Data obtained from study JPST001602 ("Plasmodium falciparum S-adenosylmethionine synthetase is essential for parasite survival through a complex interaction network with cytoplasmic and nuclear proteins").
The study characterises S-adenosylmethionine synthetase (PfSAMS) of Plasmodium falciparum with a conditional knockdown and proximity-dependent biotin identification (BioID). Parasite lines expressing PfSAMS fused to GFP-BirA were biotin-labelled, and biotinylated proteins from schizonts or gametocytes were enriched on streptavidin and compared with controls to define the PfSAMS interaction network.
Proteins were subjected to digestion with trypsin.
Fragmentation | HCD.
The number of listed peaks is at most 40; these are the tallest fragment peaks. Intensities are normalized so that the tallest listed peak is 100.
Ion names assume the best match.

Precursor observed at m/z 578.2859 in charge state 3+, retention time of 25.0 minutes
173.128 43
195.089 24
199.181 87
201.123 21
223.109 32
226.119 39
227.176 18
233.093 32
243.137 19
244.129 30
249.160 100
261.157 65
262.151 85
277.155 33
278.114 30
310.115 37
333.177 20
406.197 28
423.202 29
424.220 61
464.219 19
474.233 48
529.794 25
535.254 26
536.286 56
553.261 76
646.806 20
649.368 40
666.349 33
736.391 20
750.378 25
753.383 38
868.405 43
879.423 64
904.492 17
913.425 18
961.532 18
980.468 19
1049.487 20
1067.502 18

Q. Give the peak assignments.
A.
y2 261.157
y3 424.220
y4 553.261
y5 666.349
y6 753.383
y7 868.405
b2 227.176
b5 536.286
b6 649.368
b7 736.391
b9 980.468
b10 1067.502
y2-17 244.129
y4-18 535.254
b10-18 1049.487
a2 199.181
int(IS-28) 173.128
int(GH) 195.089
int(IS) 201.123
int(YN) 278.114
int(GHD) 310.115
int(LEY) 406.197
int(LGHD) 423.202

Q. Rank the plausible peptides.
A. LLGHDISEDSLEYNK (confidence 99%)

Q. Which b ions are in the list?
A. b2, b5, b6, b7, b9 and b10.